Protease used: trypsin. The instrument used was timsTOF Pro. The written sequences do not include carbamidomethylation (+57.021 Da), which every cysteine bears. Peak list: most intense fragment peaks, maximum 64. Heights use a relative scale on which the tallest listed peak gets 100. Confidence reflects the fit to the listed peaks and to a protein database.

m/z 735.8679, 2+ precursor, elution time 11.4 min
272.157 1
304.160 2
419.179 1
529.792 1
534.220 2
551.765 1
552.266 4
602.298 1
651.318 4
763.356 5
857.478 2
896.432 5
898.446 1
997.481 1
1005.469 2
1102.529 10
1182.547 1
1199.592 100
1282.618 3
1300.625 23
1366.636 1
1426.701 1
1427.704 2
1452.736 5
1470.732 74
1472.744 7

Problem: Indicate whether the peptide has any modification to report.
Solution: Negative.

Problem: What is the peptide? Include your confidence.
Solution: {"AVTPPELTKDDER": "confident"}

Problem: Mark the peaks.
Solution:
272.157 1 b3
304.160 2 y2
419.179 1 y3
529.792 1 unassigned
534.220 2 y4
551.765 1 y9^2
552.266 4 unassigned
602.298 1 unassigned
651.318 4 unassigned
763.356 5 y6
857.478 2 unassigned
896.432 5 unassigned
898.446 1 unassigned
997.481 1 unassigned
1005.469 2 y8
1102.529 10 y9
1182.547 1 y10-NH3
1199.592 100 y10
1282.618 3 y11-H2O
1300.625 23 y11
1366.636 1 unassigned
1426.701 1 unassigned
1427.704 2 unassigned
1452.736 5 unassigned
1470.732 74 prec
1472.744 7 unassigned

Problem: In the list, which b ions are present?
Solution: b3.

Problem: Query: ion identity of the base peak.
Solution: m/z 1199.592 = y10; the last 10 residues (PPELTKDDER), charge 1+.

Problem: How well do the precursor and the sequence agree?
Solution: Theoretical m/z 735.8754; mass error -10.2 ppm.